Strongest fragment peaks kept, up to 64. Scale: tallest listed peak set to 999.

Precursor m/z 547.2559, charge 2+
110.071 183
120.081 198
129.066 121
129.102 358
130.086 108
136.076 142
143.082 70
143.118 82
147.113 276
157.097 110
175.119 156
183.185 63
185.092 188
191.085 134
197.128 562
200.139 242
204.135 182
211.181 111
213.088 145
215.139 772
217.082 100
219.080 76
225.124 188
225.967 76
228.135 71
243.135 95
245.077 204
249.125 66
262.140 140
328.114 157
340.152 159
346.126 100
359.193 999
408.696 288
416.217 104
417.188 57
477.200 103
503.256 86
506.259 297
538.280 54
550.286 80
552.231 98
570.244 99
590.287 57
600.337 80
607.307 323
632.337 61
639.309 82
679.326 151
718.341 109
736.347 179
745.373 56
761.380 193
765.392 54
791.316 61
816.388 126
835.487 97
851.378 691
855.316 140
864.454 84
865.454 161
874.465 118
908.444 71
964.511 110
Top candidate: EIDETFPDK (firm, 99%)
PTMs: none
Elemental formula: C48H72N10O19
Theoretical neutral mass: 1092.4975 Da
Mass error: -0.2 ppm
Share of listed intensity explained: 56%
Cleavages seen: 7 of 8
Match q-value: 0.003
Measured neutral mass: 1092.497 Da
Fragment matches:
| m/z | ion |
|---|---|
| 120.08 | F immonium |
| 129.10 | y1-18 |
| 130.09 | y1-17 |
| 147.11 | y1 |
| 185.09 | int(PD-28) |
| 213.09 | int(PD) |
| 215.14 | a2 |
| 217.08 | int(DE-28) |
| 225.12 | b2-18 |
| 243.14 | b2 |
| 245.08 | int(DE) |
| 249.13 | int(TF) |
| 262.14 | y2 |
| 328.11 | int(DET-18) |
| 340.15 | b3-18 |
| 346.13 | int(DET) |
| 359.19 | y3 |
| 417.19 | y7-18^2+ |
| 506.26 | y4 |
| 570.24 | b5-18 |
| 590.29 | y5-17 |
| 607.31 | y5 |
| 718.34 | y6-18 |
| 736.35 | y6 |
| 851.38 | y7 |

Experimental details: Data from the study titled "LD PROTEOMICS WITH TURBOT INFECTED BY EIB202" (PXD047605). The sample material stems from Scophthalmus maximus. Sample details: material: liver lipid droplets; time: 48 hours post-injection; treatment: PBS injection (control). Proteolytic enzyme: trypsin. Which instrument and fragmentation? Q Exactive HF and HCD.